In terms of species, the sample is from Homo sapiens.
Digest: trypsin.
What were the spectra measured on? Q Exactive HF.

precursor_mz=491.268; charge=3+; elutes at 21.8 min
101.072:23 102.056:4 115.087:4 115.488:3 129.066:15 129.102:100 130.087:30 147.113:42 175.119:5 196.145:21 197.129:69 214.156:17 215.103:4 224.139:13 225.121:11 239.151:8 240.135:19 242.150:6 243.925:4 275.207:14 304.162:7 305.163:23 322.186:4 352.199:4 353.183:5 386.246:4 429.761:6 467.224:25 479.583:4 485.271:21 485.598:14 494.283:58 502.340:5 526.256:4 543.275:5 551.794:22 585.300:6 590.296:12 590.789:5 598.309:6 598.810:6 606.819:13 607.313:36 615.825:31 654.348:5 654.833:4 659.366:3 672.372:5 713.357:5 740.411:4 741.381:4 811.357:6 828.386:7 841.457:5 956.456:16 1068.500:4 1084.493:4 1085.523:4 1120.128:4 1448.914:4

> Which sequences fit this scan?
QLQDEREAVQKK - 99%

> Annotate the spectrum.
101.072	a1
102.056	E immonium
129.102	y1-H2O
130.087	y1-NH3
147.113	y1
214.156	a2
224.139	b2-H2O
225.121	b2-NH3
242.150	b2
275.207	y2
352.199	b3-H2O
353.183	b3-NH3
429.761	y7++
467.224	b4-H2O
494.283	y8++
526.256	b9-H2O++
551.794	y9++
590.296	b10-H2O++
590.789	b10-NH3++
606.819	y10-H2O++
607.313	y10-NH3++
615.825	y10++
654.833	b11-NH3++
672.372	y11++

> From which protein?
Isoform 2 of Spectrin beta chain, non-erythrocytic 1 (SPTBN1, Q01082-3), residues 34 to 45.

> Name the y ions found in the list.
y1, y2, y7, y8, y9, y10 and y11.

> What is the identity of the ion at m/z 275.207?
The signal at m/z 275.207 is annotated y2: the last 2 residues (KK), charge 1+.

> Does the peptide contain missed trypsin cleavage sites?
Number missed: 2, directly after R6 and K11.